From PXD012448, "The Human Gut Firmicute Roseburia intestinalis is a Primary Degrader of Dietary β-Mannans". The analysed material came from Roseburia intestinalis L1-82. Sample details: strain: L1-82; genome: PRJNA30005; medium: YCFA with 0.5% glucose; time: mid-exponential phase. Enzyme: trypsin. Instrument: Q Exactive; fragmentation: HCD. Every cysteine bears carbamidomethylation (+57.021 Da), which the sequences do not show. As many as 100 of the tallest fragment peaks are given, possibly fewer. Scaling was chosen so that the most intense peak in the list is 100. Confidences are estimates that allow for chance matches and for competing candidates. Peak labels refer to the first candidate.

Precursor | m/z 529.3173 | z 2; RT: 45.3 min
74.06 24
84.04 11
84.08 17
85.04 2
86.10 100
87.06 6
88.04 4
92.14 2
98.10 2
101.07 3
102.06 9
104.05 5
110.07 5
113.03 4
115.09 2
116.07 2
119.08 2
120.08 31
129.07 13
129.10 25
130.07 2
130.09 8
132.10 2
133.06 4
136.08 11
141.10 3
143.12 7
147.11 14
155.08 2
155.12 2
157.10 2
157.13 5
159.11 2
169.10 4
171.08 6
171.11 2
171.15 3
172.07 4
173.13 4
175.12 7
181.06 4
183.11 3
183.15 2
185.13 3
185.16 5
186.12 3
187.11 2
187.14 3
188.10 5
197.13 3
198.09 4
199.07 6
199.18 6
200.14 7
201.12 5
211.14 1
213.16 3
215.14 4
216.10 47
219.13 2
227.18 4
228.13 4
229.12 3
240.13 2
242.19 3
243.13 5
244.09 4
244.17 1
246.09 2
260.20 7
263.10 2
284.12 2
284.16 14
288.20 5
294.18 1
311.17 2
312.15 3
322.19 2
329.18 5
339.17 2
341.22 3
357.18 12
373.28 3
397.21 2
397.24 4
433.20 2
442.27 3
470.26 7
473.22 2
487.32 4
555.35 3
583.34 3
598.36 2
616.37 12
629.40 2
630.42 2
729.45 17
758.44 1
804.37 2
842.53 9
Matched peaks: 147.11 = y_1, 260.20 = y_2, 373.28 = y_3, 487.32 = y_4, 244.17 = y_4^2, 616.37 = y_5, 729.45 = y_6, 842.53 = y_7, 216.10 = b_2, 329.18 = b_3, 442.27 = b_4, 129.10 = y_1-H2O, 130.09 = y_1-NH3, 242.19 = y_2-H2O, 598.36 = y_5-H2O, 198.09 = b_2-H2O, 199.07 = b_2-NH3, 311.17 = b_3-H2O, 312.15 = b_3-NH3, 74.06 = a_1, 188.10 = a_2, 199.18 = internal IL-CO, 200.14 = internal NI-CO, 215.14 = internal LE-CO, 227.18 = internal IL, 228.13 = internal NI, 243.13 = internal LE, 244.09 = internal EN, 339.17 = internal LEN-H2O, 341.22 = internal NIL, 357.18 = internal LEN, 470.26 = internal NILE, 84.04 = Imm-E-H2O, 84.08 = Imm-K-NH3, 86.10 = Imm-L/I, 87.06 = Imm-N, 102.06 = Imm-E
Best candidate: TNILENLLK
Confidence: 0.99
Cleavages seen: 7 of 8
Source protein: Histidinol dehydrogenase (hisD, C7G7R8)
Location: 12-20
Observed mass: 1056.620 Da
Order taken from the database: T1-N2